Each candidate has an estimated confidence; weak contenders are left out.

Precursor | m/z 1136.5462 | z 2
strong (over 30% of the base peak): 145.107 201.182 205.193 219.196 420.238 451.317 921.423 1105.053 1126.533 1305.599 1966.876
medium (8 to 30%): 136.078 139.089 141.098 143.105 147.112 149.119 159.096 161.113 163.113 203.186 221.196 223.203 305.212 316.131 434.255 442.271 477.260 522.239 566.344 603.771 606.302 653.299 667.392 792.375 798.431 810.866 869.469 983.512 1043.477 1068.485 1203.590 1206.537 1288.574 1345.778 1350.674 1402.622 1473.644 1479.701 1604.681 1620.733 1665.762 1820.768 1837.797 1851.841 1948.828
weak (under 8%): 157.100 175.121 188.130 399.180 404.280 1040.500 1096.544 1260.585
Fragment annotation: 305.212 [intact tag], 316.131 [EW internal], 420.238 [b1], 451.317 [y1], 477.260 [b2], 566.344 [y2], 606.302 [b3], 667.392 [y3], 792.375 [b4], 798.431 [y4], 869.469 [y5], 921.423 [b5], 983.512 [y6], 1040.500 [a6], 1068.485 [b6], 1203.590 [y8], 1260.585 [a8], 1288.574 [b8], 1350.674 [y9], 1402.622 [b9], 1473.644 [b10], 1479.701 [y10], 1604.681 [b11], 1820.768 [b13], 1851.841 [y13]
Possible identities: {"[iTRAQ8plex]-N[Deamidated]GEWEFGYNAMTDK[iTRAQ8plex] selected as M+1": 0.90}
PTMs: an iTRAQ 8-plex tag on the N-terminus, deamidation on N1 and an iTRAQ 8-plex tag on K14
Theoretical neutral mass: 2270.0775 Da
Matched intensity: 42%

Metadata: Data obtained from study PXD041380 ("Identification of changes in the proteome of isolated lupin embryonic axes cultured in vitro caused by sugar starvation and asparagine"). Species listed for the study: Lupinus albus and Lupinus mutabilis. Sample conditions: material: embryonic axes; time: 96 h in vitro culture; medium: Heller medium. Proteins were subjected to digestion with trypsin. Instrument: Q Exactive.